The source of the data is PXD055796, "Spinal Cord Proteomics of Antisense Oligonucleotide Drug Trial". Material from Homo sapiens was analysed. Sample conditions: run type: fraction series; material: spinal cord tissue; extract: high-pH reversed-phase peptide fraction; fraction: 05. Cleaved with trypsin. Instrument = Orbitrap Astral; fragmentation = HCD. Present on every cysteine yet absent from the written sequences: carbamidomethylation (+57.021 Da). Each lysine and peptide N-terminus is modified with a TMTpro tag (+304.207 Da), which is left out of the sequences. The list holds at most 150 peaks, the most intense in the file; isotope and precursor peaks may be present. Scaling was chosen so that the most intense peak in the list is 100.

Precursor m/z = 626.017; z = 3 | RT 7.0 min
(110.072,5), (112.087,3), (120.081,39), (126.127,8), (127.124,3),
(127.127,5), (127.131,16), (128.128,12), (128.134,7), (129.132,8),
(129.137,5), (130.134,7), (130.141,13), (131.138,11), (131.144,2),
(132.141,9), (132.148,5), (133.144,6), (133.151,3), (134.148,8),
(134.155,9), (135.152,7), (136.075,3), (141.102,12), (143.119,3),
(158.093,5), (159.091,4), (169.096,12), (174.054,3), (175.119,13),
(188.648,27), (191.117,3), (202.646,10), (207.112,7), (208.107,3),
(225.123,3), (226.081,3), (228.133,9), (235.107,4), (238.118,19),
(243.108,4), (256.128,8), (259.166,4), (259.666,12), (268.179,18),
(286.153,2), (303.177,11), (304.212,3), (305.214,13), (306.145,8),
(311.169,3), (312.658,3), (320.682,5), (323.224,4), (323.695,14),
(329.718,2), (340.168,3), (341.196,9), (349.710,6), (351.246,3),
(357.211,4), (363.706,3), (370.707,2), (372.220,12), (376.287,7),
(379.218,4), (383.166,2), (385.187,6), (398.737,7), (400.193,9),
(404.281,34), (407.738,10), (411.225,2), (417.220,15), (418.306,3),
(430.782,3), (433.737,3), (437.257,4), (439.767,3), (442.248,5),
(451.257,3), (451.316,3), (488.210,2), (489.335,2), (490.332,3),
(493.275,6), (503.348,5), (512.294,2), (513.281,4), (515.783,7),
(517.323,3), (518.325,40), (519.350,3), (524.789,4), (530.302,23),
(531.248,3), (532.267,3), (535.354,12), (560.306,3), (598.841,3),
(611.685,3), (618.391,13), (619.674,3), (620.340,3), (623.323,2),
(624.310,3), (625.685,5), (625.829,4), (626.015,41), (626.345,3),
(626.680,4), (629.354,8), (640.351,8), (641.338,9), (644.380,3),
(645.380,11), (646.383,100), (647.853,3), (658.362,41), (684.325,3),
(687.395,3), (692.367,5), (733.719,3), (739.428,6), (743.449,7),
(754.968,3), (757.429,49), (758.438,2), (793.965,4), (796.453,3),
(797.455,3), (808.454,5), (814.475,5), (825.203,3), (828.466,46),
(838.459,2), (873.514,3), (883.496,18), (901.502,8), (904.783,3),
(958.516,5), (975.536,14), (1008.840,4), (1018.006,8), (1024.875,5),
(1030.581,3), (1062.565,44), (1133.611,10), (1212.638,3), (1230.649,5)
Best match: VNQPASFAVQLNGAR - 99%
Modified residues: only the fixed ones
Calculated mass: 1875.0287 Da
Explained intensity: 69%
Cleavages seen: 13 of 14
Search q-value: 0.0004
Source protein: Filamin-C (FLNC, Q14315)
Residues: 2423-2437
Protein's organism: Homo sapiens
Residues whose order the peaks leave open: G13-A14
Ions assigned:
mz,ion
175.12,y1
303.18,y3
417.22,y4
530.30,y5
658.36,y6
757.43,y7
379.22,y7++
828.47,y8
975.54,y9
1062.57,y10
1133.61,y11
1230.65,y12
404.28,b1
518.33,b2
646.38,b3
814.48,b5
901.50,b6
158.09,y1-NH3
286.15,y3-NH3
400.19,y4-NH3
513.28,y5-NH3
641.34,y6-NH3
370.71,y7-NH3++
958.52,y9-NH3
1212.64,y12-H2O
629.35,b3-NH3
796.45,b5-H2O
797.46,b5-NH3
883.50,b6-H2O
376.29,a1
490.33,a2
618.39,a3
873.51,a6
620.34,precursor-NH3+++
626.02,precursor+++
141.10,internal PA-CO
169.10,internal PA
207.11,internal SF-CO
228.13,internal VQ
235.11,internal SF
238.12,internal PAS-H2O
243.11,internal NQ
256.13,internal PAS
306.15,internal ASF
112.09,imm. R-NH3
120.08,imm. F
305.21,tag ion
126.13,tag reporter
127.12,tag reporter
127.13,tag reporter
127.13,tag reporter
128.13,tag reporter
128.13,tag reporter
129.13,tag reporter
129.14,tag reporter
130.13,tag reporter
130.14,tag reporter
131.14,tag reporter
131.14,tag reporter
132.14,tag reporter
132.15,tag reporter
133.14,tag reporter
133.15,tag reporter
134.15,tag reporter
134.16,tag reporter
135.15,tag reporter
626.35,precursor+++ isotope
626.68,precursor+++ 2nd isotope
758.44,y7 isotope